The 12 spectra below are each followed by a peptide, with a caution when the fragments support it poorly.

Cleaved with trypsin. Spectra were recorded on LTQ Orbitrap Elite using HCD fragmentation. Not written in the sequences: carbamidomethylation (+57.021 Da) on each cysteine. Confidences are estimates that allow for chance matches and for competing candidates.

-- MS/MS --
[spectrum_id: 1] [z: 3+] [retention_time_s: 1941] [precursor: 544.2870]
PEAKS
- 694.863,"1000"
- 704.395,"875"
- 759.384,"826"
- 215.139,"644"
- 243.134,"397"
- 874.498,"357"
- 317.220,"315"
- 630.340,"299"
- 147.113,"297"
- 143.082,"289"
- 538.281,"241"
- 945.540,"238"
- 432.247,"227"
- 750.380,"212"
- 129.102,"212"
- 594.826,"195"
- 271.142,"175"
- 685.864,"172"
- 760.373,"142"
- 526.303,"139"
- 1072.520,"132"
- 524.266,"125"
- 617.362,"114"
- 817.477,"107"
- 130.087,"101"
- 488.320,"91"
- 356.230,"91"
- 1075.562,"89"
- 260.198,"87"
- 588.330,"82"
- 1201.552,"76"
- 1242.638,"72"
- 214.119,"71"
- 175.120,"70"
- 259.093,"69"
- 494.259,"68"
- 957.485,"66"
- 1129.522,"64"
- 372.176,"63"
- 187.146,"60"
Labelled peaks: 147.113 (y(1)+), 260.198 (y(2)+), 317.220 (y(3)+), 432.247 (y(4)+), 1075.562 (y(10)+), 538.281 (y(10)++), 594.826 (y(11)++), 630.340 (y(12)++), 694.863 (y(13)++), 759.384 (y(14)++), 243.134 (b(2)+), 372.176 (b(3)+), 129.102 (y(1)-H2O+), 130.087 (y(1)-NH3+), 1242.638 (y(12)-NH3+), 685.864 (y(13)-H2O++), 750.380 (y(14)-H2O++), 215.139 (a(2)+), 259.093 (internal EE)
Best match: IEEALGDRAPFN(deam)GLK
Probability: 99%
Alternative assignments: -
Order not shown by the fragments: G6-F11

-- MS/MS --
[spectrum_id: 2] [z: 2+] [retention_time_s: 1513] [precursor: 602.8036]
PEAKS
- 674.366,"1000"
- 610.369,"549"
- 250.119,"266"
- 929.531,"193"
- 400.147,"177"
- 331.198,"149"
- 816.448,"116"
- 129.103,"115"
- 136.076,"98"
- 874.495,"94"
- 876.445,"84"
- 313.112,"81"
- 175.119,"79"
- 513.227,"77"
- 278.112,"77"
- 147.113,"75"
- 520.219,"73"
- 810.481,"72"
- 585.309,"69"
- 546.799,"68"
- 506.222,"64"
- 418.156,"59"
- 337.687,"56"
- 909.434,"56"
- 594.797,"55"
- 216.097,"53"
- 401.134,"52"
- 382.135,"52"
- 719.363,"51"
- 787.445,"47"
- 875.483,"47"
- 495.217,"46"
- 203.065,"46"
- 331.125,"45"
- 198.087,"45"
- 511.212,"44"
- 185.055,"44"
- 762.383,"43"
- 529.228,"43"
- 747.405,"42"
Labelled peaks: 175.119 (y(1)+), 674.366 (y(6)+), 337.687 (y(6)++), 787.445 (y(7)+), 874.495 (y(8)+), 203.065 (b(2)+), 331.125 (b(3)+), 418.156 (b(4)+), 610.369 (y(6)-CH4SO+), 810.481 (y(8)-CH4SO+), 185.055 (b(2)-H2O+), 313.112 (b(3)-H2O+), 400.147 (b(4)-H2O+), 401.134 (b(4)-NH3+), 513.227 (b(5)-H2O+), 198.087 (internal SQ-H2O), 216.097 (internal SQ)
Best match: N(deam)SQSIPAAM(ox)LR
Probability: 98%
Alternative assignments: -
Order not shown by the fragments: N1-S2, P6-L10

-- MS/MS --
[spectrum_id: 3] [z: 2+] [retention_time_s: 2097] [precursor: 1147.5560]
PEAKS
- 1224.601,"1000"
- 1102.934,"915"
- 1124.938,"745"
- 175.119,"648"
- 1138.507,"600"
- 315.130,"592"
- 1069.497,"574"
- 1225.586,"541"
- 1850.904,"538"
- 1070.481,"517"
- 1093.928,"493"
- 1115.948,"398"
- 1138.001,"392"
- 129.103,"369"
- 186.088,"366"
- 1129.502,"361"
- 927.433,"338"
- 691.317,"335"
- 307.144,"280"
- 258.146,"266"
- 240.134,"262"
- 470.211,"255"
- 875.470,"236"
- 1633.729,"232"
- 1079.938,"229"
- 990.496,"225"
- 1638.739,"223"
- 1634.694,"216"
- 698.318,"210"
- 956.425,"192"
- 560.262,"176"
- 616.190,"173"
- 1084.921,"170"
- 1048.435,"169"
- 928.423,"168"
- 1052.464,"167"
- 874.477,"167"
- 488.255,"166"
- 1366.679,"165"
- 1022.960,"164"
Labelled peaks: 307.144 (y(2)+), 470.211 (y(3)+), 698.318 (y(5)+), 927.433 (y(8)+), 1224.601 (y(11)+), 1850.904 (y(17)+), 186.088 (b(2)+), 315.130 (b(3)+), 956.425 (b(9)+), 1069.497 (b(10)+), 1366.679 (b(13)+), 129.103 (y(1)-H2O+), 240.134 (internal VSA-H2O), 258.146 (internal VSA)
Best match: NAEKPTDAEIPTVSAADIYCK as its M+1 isotope
Probability: 90%
Alternative assignments: -
Order not shown by the fragments: N1-A2, P5-E9, P11-V13, S14-A16, D17-I18, C20-K21

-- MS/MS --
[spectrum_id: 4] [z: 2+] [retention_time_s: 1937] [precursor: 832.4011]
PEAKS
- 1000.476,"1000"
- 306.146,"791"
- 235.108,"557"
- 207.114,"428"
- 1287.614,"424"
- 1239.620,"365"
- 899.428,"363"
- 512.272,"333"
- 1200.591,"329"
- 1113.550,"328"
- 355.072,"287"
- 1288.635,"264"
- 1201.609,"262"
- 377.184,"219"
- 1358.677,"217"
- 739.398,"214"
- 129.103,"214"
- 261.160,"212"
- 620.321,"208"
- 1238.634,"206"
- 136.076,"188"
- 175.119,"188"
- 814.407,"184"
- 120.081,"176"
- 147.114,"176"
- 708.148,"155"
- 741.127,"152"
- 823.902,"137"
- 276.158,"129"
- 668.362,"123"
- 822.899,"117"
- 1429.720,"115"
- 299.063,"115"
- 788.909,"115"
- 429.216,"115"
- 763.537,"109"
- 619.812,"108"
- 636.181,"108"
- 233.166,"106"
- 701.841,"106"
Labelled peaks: 147.114 (y(1)+), 512.272 (y(4)+), 668.362 (y(6)+), 739.398 (y(7)+), 899.428 (y(8)+), 1000.476 (y(9)+), 1113.550 (y(10)+), 1200.591 (y(11)+), 1287.614 (y(12)+), 1358.677 (y(13)+), 1429.720 (y(14)+), 235.108 (b(2)+), 306.146 (b(3)+), 377.184 (b(4)+), 129.103 (y(1)-H2O+), 207.114 (a(2)+), 823.902 (precursor-NH3++), 120.081 (imm. F), 136.076 (imm. Y)
Best match: SFAASSITCAGVTTYK
Probability: 99%
Alternative assignments: -
Order not shown by the fragments: S1-F2, G11-V12, T13-Y15

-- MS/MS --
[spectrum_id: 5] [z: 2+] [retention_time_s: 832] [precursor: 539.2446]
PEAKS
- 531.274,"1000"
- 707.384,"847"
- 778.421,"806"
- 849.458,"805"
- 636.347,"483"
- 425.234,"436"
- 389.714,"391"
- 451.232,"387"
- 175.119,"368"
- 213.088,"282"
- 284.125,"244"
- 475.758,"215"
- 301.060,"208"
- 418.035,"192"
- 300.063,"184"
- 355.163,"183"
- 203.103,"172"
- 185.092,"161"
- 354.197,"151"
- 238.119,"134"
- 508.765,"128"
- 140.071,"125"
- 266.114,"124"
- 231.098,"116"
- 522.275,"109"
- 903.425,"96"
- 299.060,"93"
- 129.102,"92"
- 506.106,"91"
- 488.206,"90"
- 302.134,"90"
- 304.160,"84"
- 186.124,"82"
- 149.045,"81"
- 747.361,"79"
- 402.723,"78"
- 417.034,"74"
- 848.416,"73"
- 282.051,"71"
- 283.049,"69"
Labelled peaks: 175.119 (y(1)+), 304.160 (y(2)+), 747.361 (y(7)+), 848.416 (y(8)+)
Best match: NDTSALDGQ(deam)R
Probability: 55%
Alternative assignments: -

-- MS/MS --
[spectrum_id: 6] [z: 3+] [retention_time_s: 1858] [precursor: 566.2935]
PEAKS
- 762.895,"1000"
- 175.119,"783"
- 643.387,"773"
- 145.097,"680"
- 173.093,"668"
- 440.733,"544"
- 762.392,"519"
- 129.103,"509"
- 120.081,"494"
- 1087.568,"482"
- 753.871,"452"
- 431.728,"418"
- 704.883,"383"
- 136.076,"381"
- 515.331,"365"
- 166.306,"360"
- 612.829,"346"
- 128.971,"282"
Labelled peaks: 175.119 (y(1)+), 515.331 (y(4)+), 643.387 (y(5)+), 1087.568 (y(9)+), 704.883 (y(12)++), 762.392 (y(13)++), 173.093 (b(2)+), 753.871 (y(13)-NH3++), 145.097 (a(2)+), 762.895 (y(13)++ M+1)
Best match: ATDIAHNCGLQQVLR as its M+1 isotope
Probability: 99%
Alternative assignments: -
Order not shown by the fragments: A1-T2, I4-H6, N7-L10, Q12-L14

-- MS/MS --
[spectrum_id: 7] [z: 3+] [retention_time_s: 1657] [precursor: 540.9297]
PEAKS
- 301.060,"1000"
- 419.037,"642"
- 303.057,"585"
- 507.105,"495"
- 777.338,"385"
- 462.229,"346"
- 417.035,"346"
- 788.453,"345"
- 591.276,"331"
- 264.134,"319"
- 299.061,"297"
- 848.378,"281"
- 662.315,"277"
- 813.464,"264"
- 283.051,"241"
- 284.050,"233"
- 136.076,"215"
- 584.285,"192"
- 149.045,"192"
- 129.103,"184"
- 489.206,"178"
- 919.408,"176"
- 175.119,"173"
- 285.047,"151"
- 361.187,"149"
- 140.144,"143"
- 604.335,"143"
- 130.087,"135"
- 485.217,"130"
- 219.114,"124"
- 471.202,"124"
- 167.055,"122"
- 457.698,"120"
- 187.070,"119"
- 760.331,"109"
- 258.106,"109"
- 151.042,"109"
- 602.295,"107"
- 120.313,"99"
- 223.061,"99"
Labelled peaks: 175.119 (y(1)+), 361.187 (y(3)+), 462.229 (y(4)+), 591.276 (y(5)+), 662.315 (y(6)+), 777.338 (y(7)+), 848.378 (y(8)+), 919.408 (y(9)+), 489.206 (b(5)+), 602.295 (b(6)+), 471.202 (b(5)-H2O+), 584.285 (b(6)-H2O+), 129.103 (a(2)+), 258.106 (internal AAD)
Best match: VGACTIVAADAETADR as its M+1 isotope
Probability: 99%
Alternative assignments: -
Order not shown by the fragments: V1-T5, A14-D15

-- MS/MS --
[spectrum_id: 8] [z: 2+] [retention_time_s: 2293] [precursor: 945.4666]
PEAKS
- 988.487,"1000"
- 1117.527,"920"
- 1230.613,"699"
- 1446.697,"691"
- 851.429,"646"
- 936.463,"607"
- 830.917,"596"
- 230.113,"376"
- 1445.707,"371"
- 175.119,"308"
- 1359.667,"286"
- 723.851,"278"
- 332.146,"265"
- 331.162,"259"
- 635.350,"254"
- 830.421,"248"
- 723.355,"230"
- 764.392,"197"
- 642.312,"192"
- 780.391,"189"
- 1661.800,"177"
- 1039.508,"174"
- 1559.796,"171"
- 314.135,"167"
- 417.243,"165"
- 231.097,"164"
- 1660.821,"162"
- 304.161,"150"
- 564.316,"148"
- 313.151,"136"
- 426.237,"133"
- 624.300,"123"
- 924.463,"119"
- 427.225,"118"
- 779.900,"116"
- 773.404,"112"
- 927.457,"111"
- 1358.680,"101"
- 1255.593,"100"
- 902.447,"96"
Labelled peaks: 175.119 (y(1)+), 304.161 (y(2)+), 417.243 (y(3)+), 564.316 (y(4)+), 635.350 (y(5)+), 764.392 (y(6)+), 851.429 (y(7)+), 988.487 (y(8)+), 1117.527 (y(9)+), 1230.613 (y(10)+), 1359.667 (y(11)+), 1446.697 (y(12)+), 723.851 (y(12)++), 780.391 (y(13)++), 1660.821 (y(14)+), 830.917 (y(14)++), 230.113 (b(2)+), 331.162 (b(3)+), 773.404 (b(7)+), 902.447 (b(8)+), 1039.508 (b(9)+), 1255.593 (b(11)+), 313.151 (b(3)-H2O+), 314.135 (b(3)-NH3+), 426.237 (b(4)-H2O+), 427.225 (b(4)-NH3+), 642.312 (b(6)-H2O+), 936.463 (precursor-H2O++)
Best match: TQTLSQ(deam)LEHSEAFIER
Probability: 95%
Alternative assignments: -
Order not shown by the fragments: T1-Q2

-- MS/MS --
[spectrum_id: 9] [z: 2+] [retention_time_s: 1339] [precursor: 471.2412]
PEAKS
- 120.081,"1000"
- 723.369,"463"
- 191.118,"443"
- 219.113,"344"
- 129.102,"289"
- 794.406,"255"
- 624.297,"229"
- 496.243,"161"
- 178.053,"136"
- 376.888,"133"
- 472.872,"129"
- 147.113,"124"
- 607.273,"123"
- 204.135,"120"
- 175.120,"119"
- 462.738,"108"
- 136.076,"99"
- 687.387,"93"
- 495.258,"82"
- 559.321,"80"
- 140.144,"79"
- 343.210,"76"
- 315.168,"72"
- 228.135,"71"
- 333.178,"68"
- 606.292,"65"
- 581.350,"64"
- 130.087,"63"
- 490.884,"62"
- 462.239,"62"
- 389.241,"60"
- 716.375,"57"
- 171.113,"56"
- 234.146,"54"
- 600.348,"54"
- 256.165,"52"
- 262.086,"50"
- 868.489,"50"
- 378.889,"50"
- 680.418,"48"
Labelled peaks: 147.113 (y(1)+), 204.135 (y(2)+), 333.178 (y(3)+), 496.243 (y(4)+), 624.297 (y(5)+), 723.369 (y(6)+), 794.406 (y(7)+), 219.113 (b(2)+), 129.102 (y(1)-H2O+), 130.087 (y(1)-NH3+), 315.168 (y(3)-H2O+), 607.273 (y(5)-NH3+), 191.118 (a(2)+), 462.239 (precursor-H2O++), 171.113 (internal AV), 228.135 (internal VQ), 120.081 (imm. F), 136.076 (imm. Y)
Best match: FAVQYQ(deam)GK
Probability: 98%
Alternative assignments: -
Order not shown by the fragments: none

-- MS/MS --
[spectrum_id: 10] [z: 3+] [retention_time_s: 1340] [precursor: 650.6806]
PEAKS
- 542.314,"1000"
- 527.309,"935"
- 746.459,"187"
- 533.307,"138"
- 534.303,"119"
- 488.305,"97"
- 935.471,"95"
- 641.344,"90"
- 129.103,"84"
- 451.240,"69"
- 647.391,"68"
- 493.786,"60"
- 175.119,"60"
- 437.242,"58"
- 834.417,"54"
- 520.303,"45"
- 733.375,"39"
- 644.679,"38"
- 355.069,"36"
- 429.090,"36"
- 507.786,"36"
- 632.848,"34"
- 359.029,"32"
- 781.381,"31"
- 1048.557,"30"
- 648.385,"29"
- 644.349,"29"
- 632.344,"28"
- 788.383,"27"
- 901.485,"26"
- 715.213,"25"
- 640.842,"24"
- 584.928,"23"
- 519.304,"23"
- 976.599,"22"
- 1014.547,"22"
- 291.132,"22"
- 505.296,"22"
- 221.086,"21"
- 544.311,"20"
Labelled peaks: 733.375 (y(6)+), 834.417 (y(7)+), 935.471 (y(8)+), 1048.557 (y(9)+), 788.383 (b(7)+), 901.485 (b(8)+), 451.240 (b(8)++), 1014.547 (b(9)+), 507.786 (b(9)++), 781.381 (b(14)++), 129.103 (y(1)-H2O+), 641.344 (b(6)-H2O+), 644.349 (precursor-H2O+++), 644.679 (precursor-NH3+++)
Best match: SGTRKEELLTTSEELQK as its M+1 isotope
Probability: 90%
Alternative assignments: -
Order not shown by the fragments: S1-E7, S12-E14, L15-K17

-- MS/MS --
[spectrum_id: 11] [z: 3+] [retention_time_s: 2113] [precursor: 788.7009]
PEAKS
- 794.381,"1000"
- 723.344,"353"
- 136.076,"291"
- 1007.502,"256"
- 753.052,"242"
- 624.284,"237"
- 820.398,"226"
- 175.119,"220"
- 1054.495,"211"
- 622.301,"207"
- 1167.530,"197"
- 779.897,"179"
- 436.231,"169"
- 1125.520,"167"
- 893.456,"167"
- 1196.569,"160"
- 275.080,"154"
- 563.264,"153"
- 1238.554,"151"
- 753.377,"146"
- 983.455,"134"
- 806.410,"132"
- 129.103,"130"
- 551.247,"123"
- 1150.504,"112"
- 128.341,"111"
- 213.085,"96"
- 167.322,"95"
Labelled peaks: 175.119 (y(1)+), 436.231 (y(3)+), 551.247 (y(4)+), 622.301 (y(5)+), 723.344 (y(6)+), 794.381 (y(7)+), 893.456 (y(8)+), 1007.502 (y(9)+), 1167.530 (y(10)+), 1238.554 (y(11)+), 624.284 (b(7)+), 820.398 (b(9)+), 983.455 (b(10)+), 1054.495 (b(11)+), 1125.520 (b(12)+), 563.264 (b(12)++), 1196.569 (b(13)+), 1150.504 (y(10)-NH3+), 275.080 (internal CN), 136.076 (imm. Y)
Best match: VSAGGHDPVYAAACNVATADFNR as its M+1 isotope
Probability: 99%
Alternative assignments: -
Order not shown by the fragments: V1-D7, P8-V9, F21-N22

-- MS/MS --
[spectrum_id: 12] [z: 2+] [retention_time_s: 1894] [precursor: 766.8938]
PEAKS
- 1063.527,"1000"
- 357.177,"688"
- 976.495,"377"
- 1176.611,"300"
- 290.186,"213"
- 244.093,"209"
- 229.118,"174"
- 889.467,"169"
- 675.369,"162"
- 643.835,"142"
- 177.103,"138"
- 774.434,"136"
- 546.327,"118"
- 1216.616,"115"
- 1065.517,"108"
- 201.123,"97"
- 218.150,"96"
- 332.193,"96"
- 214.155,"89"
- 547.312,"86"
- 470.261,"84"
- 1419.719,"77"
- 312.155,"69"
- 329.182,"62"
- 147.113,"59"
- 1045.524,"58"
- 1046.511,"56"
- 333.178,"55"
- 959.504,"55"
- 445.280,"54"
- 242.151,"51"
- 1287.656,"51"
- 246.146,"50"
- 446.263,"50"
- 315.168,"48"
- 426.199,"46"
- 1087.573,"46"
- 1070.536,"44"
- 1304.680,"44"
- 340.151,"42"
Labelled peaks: 147.113 (y(1)+), 218.150 (y(2)+), 332.193 (y(3)+), 445.280 (y(4)+), 546.327 (y(5)+), 675.369 (y(6)+), 774.434 (y(7)+), 889.467 (y(8)+), 976.495 (y(9)+), 1063.527 (y(10)+), 1176.611 (y(11)+), 1304.680 (y(12)+), 229.118 (b(2)+), 357.177 (b(3)+), 470.261 (b(4)+), 315.168 (y(3)-NH3+), 1045.524 (y(10)-H2O+), 1046.511 (y(10)-NH3+), 1287.656 (y(12)-NH3+), 643.835 (y(12)-H2O++), 340.151 (b(3)-NH3+), 201.123 (a(2)+), 329.182 (a(3)+), 214.155 (internal QL-CO), 242.151 (internal QL), 244.093 (internal DQ)
Best match: IDQLSSDVQ(deam)TLNAK
Probability: 85%
Alternative assignments: IDQLSSDVQTLN(deam)AK, probability 10%
The doubt is over which residue is modified.
Order not shown by the fragments: I1-D2